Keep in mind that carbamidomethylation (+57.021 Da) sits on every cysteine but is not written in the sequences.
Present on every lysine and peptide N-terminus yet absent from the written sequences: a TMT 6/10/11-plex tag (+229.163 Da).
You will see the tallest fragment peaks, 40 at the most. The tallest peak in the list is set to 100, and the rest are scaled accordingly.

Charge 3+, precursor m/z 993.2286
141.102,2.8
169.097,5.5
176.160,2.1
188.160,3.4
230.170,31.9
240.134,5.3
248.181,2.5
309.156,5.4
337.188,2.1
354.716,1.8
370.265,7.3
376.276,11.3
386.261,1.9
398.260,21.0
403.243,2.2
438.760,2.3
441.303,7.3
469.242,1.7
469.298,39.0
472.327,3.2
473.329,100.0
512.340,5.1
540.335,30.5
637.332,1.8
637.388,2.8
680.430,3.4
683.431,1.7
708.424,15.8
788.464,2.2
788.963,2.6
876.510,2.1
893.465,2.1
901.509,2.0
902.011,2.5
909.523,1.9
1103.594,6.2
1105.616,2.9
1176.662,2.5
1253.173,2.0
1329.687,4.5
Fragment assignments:
376.28 → y1 +K
473.33 → y2 +P
788.46 → y10++
901.51 → y12++ +PE
398.26 → b2 +PA
469.30 → b3 +A
540.34 → b4 +A
637.39 → b5 +P
708.42 → b6 +A
876.51 → b8 +PA
1105.62 → b11 +ASA
1176.66 → b12 +A
1253.17 → b22++
370.27 → a2
441.30 → a3
512.34 → a4
680.43 → a6
141.10 → internal AP-CO
169.10 → internal AP
240.13 → internal AAP
337.19 → internal APAP
469.24 → internal PAASAA
683.43 → internal PLKD
909.52 → internal PEPLKD
230.17 → cleaved tag
788.96 → y10++ 13C
902.01 → y12++ 13C
Top hit: PAAAPAPAASAAPEPLKDSAFDPK, probability 90%
Modified residues: only the fixed ones | Precursor error: +3.7 ppm | Intensity explained: 89% | Bonds covered: 11 of 23 | Organism: Mus musculus | Order not fixed by the main ion series: P1-A2, P7-A8, A9-A11, P13-E14, P15-D22

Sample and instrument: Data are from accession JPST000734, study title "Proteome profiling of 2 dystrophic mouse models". This one is from Mus musculus. Sample conditions: strain: C57BL/6 background; material: tibialis anterior muscle; health: mixed: healthy and Duchenne muscular dystrophy models; time: 16 weeks of age; multiplexed genotypes: wild type, mdx, mdx52 (3 mice each); fraction: IEF fraction 60. Protease: trypsin. How were the spectra acquired? On Q Exactive, using HCD.